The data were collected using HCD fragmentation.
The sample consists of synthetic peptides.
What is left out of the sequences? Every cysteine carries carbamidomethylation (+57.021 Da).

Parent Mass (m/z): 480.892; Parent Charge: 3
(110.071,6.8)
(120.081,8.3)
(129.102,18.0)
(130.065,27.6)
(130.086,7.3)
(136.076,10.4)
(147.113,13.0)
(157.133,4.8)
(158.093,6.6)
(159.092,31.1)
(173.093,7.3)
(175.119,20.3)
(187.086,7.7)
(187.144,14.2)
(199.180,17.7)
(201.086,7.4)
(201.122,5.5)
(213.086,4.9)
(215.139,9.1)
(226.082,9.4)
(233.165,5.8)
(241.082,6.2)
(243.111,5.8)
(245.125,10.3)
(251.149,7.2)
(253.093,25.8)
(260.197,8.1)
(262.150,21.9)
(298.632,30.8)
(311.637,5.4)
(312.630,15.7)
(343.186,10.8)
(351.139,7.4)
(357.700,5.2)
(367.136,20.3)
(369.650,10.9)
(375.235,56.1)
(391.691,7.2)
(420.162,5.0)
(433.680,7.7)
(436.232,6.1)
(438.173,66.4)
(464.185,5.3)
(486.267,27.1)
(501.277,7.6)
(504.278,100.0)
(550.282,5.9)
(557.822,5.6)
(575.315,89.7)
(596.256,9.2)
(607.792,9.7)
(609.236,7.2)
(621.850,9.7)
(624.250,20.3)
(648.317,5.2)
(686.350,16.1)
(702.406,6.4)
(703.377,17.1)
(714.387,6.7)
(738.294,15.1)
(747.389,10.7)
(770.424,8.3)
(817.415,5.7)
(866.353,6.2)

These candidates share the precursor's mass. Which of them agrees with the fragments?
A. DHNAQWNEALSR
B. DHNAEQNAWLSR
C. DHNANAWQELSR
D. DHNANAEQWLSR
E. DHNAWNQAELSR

It's E: DHNAWNQAELSR. How many b and y ions does each candidate match? 9 for A, 6 for B, 7 for C, 6 for D and 16 for E.

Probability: 0.99
Marked peaks:
imm H: 110.07
y1-17: 158.09
imm W: 159.09
AE-28 internal: 173.09
y1: 175.12
AE internal: 201.09
LS internal: 201.12
NQ internal: 243.11
y2-17: 245.13
b2: 253.09
y2: 262.15
b5^2+: 312.63
y6-18^2+: 343.19
b3: 367.14
b6^2+: 369.65
y3: 375.24
b4-18: 420.16
b7^2+: 433.68
b4: 438.17
y4-18: 486.27
y4: 504.28
y5: 575.32
a5: 596.26
b5: 624.25
y6-17: 686.35
y6: 703.38
b6: 738.29
y7: 817.42
b7: 866.35